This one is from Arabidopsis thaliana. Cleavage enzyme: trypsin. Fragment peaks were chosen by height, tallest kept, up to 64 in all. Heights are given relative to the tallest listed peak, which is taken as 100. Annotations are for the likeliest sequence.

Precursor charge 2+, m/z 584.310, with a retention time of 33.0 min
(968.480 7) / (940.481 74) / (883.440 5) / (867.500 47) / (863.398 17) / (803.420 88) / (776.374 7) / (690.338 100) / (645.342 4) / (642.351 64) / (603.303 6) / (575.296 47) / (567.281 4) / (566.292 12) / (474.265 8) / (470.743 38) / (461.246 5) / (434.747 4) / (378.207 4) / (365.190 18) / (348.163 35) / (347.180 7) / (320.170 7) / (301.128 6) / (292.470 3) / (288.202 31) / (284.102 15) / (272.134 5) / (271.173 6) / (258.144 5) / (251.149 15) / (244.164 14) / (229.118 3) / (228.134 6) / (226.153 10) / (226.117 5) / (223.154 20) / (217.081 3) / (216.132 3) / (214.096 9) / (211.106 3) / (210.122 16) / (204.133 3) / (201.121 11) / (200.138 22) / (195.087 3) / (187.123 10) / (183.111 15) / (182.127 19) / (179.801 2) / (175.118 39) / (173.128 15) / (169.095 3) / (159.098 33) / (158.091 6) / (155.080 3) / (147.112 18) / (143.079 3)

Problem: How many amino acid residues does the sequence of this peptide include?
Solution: It has 10 residues.

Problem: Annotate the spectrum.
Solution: 158.091 [y1-NH3], 173.128 [internal-LS-CO], 175.118 [y1], 183.111 [internal-LS-H2O], 200.138 [a2], 201.121 [internal-LS], 210.122 [b2-H2O], 211.106 [b2-NH3], 217.081 [internal-SE], 223.154 [internal-HL-CO], 228.134 [b2], 251.149 [internal-HL], 271.173 [y2-NH3], 288.202 [y2], 347.180 [b3-H2O], 348.163 [b3-NH3], 365.190 [b3], 461.246 [b4-NH3], 470.743 [y8²⁺], 474.265 [y4], 575.296 [precursor-H2O²⁺], 603.303 [y5], 690.338 [y6], 803.420 [y7], 940.481 [y8]

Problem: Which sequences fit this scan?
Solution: QVHLSEGEIR
Certainty: 99%

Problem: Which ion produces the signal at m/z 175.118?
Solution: m/z 175.118 is assigned as y1, that is, the last residue (R), charge 1+.

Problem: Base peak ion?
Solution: The identity of the m/z 690.338 peak is y6: the last 6 residues (SEGEIR), charge 1+.

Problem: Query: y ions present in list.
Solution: y1, y2, y4, y5, y6, y7 and y8.